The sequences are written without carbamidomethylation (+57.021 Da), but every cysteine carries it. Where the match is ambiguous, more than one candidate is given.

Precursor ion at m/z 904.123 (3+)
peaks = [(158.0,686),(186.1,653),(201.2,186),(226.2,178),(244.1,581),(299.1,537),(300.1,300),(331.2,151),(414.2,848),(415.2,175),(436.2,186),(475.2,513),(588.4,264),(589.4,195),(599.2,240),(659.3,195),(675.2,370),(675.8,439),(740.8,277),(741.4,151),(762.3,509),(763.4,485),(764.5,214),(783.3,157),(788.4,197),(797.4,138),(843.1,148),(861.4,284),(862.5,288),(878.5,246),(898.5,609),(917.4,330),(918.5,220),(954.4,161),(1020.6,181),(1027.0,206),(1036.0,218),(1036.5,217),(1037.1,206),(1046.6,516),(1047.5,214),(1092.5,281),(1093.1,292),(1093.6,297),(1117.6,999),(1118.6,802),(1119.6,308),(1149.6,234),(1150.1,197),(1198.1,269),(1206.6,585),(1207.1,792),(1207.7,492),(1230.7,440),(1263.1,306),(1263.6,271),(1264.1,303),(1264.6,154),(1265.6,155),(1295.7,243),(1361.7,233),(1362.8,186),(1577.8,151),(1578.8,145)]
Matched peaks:
y2 +PK	244.1
y3 +S	331.2
y5 +GS	475.2
y6 +I	588.4
y7 +A	659.3
y8 +E	788.4
y9 +E	917.4
y10 +E	1046.6
y11 +A	1117.6
y12 +I	1230.7
y13 +M	1361.7
y15 +SE	1577.8
y19 2+	1036.0
y20 2+ +L	1092.5
y22 2+ +DI	1206.6
y23 2+ +L	1263.1
b2 +NA	186.1
b3 +L	299.1
b4 +D	414.2
b12 2+	675.8
b13 2+ +M	740.8
b14 2+ +I	797.4
y2-H2O	226.2
a2	158.0
b18 2+ or y19-H2O 2+	1027.0
precursor-H2O 3+	898.5
b4 isotope	415.2
y9 isotope	918.5
y10 isotope	1047.5
y13 isotope	1362.8
y15 isotope	1578.8
Ranking:
  NALDILDKLHSEMIAEEEAIGSSPK	firm
Modifications: none | Explained intensity: 55% | Bond coverage: 17 of 24 | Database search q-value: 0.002 | Source protein: SH3 domain-containing protein 1 (SH3P1, Q9C865) | Residues: 242-266 | Species: Arabidopsis thaliana | Stretches of unproven order: N1-A2, D7-H10, S11-E12, G21-S22, P24-K25

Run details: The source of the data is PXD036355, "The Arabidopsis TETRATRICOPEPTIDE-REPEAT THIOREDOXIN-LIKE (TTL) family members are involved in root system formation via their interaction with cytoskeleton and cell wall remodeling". Sample species: Arabidopsis thaliana. Sample conditions: material: seedlings (2-week-old); extract: anti-GFP immunoprecipitate. Enzyme: trypsin. Mass spectrometer: Orbitrap Fusion. Fragment m/z values are accurate only to about 0.5.